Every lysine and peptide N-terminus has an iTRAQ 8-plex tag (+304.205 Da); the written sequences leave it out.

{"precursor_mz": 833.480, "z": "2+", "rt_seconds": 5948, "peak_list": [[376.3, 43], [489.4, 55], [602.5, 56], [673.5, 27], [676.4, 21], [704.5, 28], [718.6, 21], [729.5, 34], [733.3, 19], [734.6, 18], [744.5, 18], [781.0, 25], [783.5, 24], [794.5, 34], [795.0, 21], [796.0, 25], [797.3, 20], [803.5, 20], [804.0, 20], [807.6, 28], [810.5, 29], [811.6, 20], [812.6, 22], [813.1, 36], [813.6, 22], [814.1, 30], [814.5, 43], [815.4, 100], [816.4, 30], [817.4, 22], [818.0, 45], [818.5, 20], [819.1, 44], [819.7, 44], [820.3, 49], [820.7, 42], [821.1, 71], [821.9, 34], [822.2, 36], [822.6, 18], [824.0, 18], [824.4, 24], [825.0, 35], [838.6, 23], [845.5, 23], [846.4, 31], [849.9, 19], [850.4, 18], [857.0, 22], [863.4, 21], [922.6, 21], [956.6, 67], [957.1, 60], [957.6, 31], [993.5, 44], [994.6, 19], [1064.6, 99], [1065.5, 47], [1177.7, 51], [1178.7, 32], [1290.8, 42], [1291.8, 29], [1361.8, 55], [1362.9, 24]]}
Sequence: ALIAAQYSGAQIR
Reliability: 99%
Also possible: none found
PTMs: only the fixed ones
Share of listed intensity explained: 29%
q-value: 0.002
Residues the ladder does not order: Y7-R13
Peak annotations: 376.3 -> b1 | 489.4 -> b2 | 602.5 -> b3 | 673.5 -> b4 | 744.5 -> b5 | 794.5 -> y7 | 824.4 -> parent-H2O++ | 922.6 -> y8 | 993.5 -> y9 | 994.6 -> y9 13C | 1064.6 -> y10 | 1065.5 -> y10 13C | 1177.7 -> y11 | 1178.7 -> y11 13C | 1290.8 -> y12 | 1291.8 -> y12 13C

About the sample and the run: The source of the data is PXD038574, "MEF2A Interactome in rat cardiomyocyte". The sample was obtained from Rattus norvegicus. Sample conditions: strain: Sprague Dawley; material: primary neonatal cardiomyocytes; treatment: anti-Flag immunoprecipitation; medium: DMEM/F12 with 10% fetal bovine serum; mixed conditions: 3 Flag-MEF2A transfected and 3 non-transfected control IPs. Protein cleavage by trypsin. Mass spectrometer: Orbitrap Fusion. Fragmentation method: CID. Fragment masses are of low resolution, good to about 0.5 m/z.